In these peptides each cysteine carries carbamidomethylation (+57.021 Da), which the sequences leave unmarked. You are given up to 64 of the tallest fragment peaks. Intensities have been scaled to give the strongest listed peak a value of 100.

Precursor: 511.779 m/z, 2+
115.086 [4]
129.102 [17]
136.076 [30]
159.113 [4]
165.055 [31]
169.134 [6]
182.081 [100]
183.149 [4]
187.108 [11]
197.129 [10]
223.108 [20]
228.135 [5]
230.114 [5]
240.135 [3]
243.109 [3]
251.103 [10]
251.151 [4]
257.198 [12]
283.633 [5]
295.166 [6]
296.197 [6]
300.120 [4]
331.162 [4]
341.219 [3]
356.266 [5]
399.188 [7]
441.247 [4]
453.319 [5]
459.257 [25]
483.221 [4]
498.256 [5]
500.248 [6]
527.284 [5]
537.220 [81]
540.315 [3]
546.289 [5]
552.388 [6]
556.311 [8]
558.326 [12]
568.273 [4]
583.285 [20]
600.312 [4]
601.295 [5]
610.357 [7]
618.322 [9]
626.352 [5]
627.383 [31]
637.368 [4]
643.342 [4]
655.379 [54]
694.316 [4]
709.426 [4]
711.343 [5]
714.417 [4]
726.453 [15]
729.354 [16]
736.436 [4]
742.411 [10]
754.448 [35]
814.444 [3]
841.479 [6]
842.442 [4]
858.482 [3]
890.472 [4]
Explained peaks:
| m/z | ion |
|---|---|
| 136.076 | imm(Y) |
| 182.081 | y1 |
| 251.103 | y2-H2O |
| 257.198 | b2 |
| 296.197 | int. PVV |
| 300.120 | int. SDP |
| 331.162 | int. KSD |
| 399.188 | int. SDPV |
| 441.247 | b4-H2O |
| 459.257 | b4 |
| 546.289 | y5-H2O |
| 556.311 | b5 |
| 627.383 | a6 |
| 637.368 | b6-H2O |
| 655.379 | b6 |
| 726.453 | a7 |
| 736.436 | b7-H2O |
| 754.448 | b7 |
| 841.479 | b8 |
Top hit: KKSDPVVSY
ID confidence: 99%
Monoisotopic mass: 1021.5444 Da; Share of listed intensity explained: 48%; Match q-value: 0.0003; From protein: Elongation factor 2 (eef-2, P29691); Location: 565-573; Measured neutral mass: 1021.543 Da; Order not fixed by the main ion series: S3-D4

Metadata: The analysed material came from Caenorhabditis elegans. Conditions of this sample: strain: syp-4::ha(ie29); gfp::cosa-1(meIs8); genotype: HA-tagged SYP-4, GFP-tagged COSA-1; material: meiotic nuclei from germline; time: young adult (48 hours after L1); medium: peptone-enriched nematode growth medium with E. coli OP50; treatment: bait: anti-HA antibody (SYP-4::HA); extract: anti-HA immunoprecipitation, in-gel digestion. Proteins were proteolysed with chymotrypsin.